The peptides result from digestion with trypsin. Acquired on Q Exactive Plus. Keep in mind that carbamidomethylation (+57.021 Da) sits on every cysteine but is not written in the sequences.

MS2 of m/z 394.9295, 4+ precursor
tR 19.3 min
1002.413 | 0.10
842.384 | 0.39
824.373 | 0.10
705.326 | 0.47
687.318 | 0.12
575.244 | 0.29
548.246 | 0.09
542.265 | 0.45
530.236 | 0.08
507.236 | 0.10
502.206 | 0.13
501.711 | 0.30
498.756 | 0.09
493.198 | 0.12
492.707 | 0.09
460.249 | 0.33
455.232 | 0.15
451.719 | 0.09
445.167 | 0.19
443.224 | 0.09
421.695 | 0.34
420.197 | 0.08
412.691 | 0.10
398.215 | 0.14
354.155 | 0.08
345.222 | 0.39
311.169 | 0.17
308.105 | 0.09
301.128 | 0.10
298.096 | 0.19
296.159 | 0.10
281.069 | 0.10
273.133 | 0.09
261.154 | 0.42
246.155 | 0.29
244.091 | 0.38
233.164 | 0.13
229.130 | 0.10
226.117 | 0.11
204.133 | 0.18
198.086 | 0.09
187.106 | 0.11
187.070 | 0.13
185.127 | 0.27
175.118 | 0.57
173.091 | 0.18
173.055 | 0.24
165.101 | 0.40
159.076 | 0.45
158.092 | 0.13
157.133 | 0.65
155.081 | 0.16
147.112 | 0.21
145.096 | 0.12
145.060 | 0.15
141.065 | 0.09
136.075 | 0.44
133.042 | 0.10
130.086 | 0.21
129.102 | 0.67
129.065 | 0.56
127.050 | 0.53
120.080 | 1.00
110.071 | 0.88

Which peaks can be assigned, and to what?
y1+ +K = 147.11, y2+ +G = 204.13, y3+ +G = 261.15, y4+ +H = 398.22, y5+ +G = 455.23, y6+ +S = 542.27, y7+ +Y = 705.33, y8+ +H = 842.38, y8++ = 421.70, y9+ +C = 1002.41, y9++ = 501.71, y10++ +F = 575.24, b2+ +AG = 129.07, b3+ +D = 244.09, y1-H2O+ = 129.10, y1-NH3+ = 130.09, y2-NH3+ = 187.11, y7-H2O+ = 687.32, y8-H2O+ = 824.37, y8-H2O++ = 412.69, y9-H2O++ = 492.71, y9-NH3++ = 493.20, int(SG-H2O) = 127.05, int(SG) = 145.06, int(AI-CO) = 157.13, int(DA-CO) = 159.08, int(GD) = 173.06, int(AI) = 185.13, int(DA) = 187.07, int(HY-CO) = 273.13, int(CH) = 298.10, int(HY) = 301.13, int(FC) = 308.11, immonium H = 110.07, immonium F = 120.08, immonium C(cam) = 133.04, immonium Y = 136.08

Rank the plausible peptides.
1) AGDAIFCHYSGHGGK: 0.99

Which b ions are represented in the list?
b2 and b3.